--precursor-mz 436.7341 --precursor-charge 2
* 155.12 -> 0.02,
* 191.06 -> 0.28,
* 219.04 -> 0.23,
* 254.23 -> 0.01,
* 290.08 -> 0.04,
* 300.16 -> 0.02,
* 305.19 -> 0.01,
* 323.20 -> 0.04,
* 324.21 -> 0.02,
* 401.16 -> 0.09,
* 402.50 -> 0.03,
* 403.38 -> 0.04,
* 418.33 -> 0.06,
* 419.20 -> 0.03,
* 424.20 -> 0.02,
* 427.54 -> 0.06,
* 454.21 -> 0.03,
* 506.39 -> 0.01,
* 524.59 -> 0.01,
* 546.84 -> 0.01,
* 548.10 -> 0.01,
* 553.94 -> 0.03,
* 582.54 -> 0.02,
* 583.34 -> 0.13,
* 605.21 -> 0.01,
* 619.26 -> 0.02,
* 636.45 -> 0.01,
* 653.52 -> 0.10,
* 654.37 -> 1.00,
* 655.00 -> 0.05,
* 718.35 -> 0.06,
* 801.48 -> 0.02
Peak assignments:
m/z 155.12: y1+
m/z 254.23: y2+
m/z 454.21: y4+
m/z 583.34: y5+
m/z 654.37: y6+
m/z 801.48: y7+
m/z 219.04: b2+
m/z 290.08: b3+
m/z 419.20: b4+
m/z 619.26: b6+
m/z 718.35: b7+
m/z 401.16: b4-H2O+
m/z 191.06: a2+
Best candidate: AFAEEAVK[Label:13C(6)15N(2)]
Estimated confidence: very high, 99%
Lower-ranked matches: none close
Molecular formula: C33[13C]6H61N7[15N]2O13
Calculated mass: 871.4531 Da
Error: +0.6 ppm
Intensity explained: 78%
Cleavages seen: 6 of 7
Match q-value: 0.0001
Protein's organism: Staphylococcus aureus
Precursor neutral mass: 871.454 Da
Order taken from the database: E5-A6

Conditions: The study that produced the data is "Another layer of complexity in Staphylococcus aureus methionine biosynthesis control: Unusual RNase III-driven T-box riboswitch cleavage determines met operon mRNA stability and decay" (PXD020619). The specimen is from Staphylococcus aureus subsp. aureus str. Newman. Experimental condition: strain: Newman; material: cells; medium: chemically defined medium without methionine; treatment: methionine addition after methionine deprivation; dose: 10 mM methionine. Protease: trypsin. Fragment masses are of low resolution, good to about 0.5 m/z.